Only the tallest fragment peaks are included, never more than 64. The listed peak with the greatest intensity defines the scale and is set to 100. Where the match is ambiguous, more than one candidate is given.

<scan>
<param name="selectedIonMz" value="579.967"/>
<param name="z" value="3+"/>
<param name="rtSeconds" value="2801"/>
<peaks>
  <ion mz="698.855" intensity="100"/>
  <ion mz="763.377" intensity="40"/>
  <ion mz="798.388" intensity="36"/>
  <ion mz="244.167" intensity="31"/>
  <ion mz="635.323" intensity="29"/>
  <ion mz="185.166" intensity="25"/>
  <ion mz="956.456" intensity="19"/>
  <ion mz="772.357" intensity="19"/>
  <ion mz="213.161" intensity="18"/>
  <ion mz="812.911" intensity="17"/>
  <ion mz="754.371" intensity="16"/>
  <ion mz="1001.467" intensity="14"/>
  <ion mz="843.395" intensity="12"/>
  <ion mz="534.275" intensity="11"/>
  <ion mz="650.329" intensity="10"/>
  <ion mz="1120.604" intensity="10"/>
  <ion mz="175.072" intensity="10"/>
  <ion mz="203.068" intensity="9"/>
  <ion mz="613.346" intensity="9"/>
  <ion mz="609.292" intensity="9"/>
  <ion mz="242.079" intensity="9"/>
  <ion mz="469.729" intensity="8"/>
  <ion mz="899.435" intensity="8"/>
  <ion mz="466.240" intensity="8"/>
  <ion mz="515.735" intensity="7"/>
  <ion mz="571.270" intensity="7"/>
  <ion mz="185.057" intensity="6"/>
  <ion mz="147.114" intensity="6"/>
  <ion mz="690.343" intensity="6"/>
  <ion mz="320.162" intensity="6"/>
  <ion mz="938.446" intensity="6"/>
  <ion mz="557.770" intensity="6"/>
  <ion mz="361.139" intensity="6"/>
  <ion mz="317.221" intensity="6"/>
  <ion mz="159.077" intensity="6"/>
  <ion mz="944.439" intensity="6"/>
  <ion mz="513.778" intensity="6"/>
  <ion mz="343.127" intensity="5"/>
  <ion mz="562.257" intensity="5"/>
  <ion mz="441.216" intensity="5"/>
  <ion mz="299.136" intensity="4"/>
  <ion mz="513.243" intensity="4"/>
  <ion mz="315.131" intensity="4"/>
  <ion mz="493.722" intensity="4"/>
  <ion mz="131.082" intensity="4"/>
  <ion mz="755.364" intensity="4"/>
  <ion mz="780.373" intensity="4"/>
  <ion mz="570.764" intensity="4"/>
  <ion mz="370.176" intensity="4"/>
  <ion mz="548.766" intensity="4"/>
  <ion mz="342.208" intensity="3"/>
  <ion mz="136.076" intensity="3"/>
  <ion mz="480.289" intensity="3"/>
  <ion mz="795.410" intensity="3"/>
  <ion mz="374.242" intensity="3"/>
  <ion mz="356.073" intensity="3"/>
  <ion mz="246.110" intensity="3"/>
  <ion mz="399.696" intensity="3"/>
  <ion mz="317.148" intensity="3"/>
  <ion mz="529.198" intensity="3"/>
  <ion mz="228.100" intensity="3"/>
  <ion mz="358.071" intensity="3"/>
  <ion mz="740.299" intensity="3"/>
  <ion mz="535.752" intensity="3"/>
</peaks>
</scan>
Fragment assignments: 613.35: y5; 513.78: y8++ +REQ; 650.33: y11++ +GTD; 698.86: y12++ +P; 466.24: y12+++; 763.38: y13++ +E; 812.91: y14++ +V; 213.16: b2 +IV; 342.21: b3 +E; 690.34: y12-NH3++; 754.37: y13-H2O++; 185.17: a2
Proposed sequence: IVEPGTDREQPVNQR
Match confidence: 90%
Elemental formula: C72H120N24O26
Bonds covered: 6 of 14
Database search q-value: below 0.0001
Protein match: 4-coumarate--CoA ligase (acs-14, Q19339)
Position in protein: 376-390
Observed mass: 1736.879 Da
Order taken from the database: G5-D7, R8-Q10, P11-R15
Probably co-isolated: ASGTAYSYDPK/2 at m/z 580.27, with 147.11: y1; 159.08: b2; 244.17: y2; 317.15: b4; 609.29: y5; 772.36: y6; 843.40: y7; 944.44: y8; 1001.47: y9

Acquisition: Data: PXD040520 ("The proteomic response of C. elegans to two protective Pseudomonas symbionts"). Organism of origin: Caenorhabditis elegans. Recorded for this sample: material: whole body; genotype: wild type; treatment: Pseudomonas lurida MYb11; time: 12 h post L4 (young adult); medium: peptone-free medium plates. Digestion was done with trypsin. Fragmentation was carried out by HCD, with Orbitrap Fusion Lumos as the instrument.